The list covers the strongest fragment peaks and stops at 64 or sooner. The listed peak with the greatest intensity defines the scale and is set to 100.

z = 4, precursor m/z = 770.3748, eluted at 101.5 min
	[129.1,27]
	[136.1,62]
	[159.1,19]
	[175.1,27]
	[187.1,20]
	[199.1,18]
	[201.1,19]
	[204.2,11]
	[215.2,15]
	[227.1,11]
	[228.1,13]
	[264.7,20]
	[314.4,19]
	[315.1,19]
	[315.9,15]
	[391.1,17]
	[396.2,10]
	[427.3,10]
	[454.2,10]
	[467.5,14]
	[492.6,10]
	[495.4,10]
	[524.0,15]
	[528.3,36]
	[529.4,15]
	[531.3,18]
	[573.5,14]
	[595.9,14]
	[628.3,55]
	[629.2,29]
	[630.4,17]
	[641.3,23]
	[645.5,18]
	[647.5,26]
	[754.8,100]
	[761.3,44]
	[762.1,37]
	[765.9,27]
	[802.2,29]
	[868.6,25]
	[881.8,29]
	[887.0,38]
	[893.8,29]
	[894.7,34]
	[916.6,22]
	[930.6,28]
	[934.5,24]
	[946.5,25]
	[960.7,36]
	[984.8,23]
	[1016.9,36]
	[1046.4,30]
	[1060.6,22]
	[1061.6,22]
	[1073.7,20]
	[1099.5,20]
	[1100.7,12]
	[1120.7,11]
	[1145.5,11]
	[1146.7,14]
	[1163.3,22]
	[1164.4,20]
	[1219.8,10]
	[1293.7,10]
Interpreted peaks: y1+ +R = 175.1; y3+ +SE = 391.1; y4+ +H = 528.3; y4++ = 264.7; y5+ +L = 641.3; y8+ +YEL = 1046.4; y8++ = 524.0; y17++ = 1073.7; b8++ = 467.5; b10+ +VL = 1145.5; b10++ = 573.5; b15++ = 887.0; b16++ +F = 960.7; b17++ +I = 1016.9; b19++ +YE = 1163.3; b20++ +L = 1219.8; b2-NH3+ = 199.1; precursor-H2O++++ = 765.9; imm. Y = 136.1; y4+ isotope = 529.4
Putative IDs:
1. SQNRNGEFVLM(ox)HVDEFIYELLHSER: very strong, 99%
PTMs: oxidation on M11; Formula: C135H204N38O43S; Theoretical neutral mass: 3077.4665 Da; Error: +1.2 ppm; Share of listed intensity explained: 33%; Bonds covered: 10 of 24; Source protein: Pre-mRNA-splicing factor 38A (Prpf38a, Q4FK66); Organism: Mus musculus

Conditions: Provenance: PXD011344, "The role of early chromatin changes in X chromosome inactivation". Taxonomy: Mus musculus. Recorded for this sample: strain: TX1072 female embryonic stem cell line or derived clone; material: embryonic stem cell nuclear extract; extract: anti-FLAG immunoprecipitation, on-bead digest. Digestion was done with trypsin. The instrument was Orbitrap Fusion, and the fragmentation method was HCD. Low-resolution MS/MS; allow 0.5 m/z on fragment masses.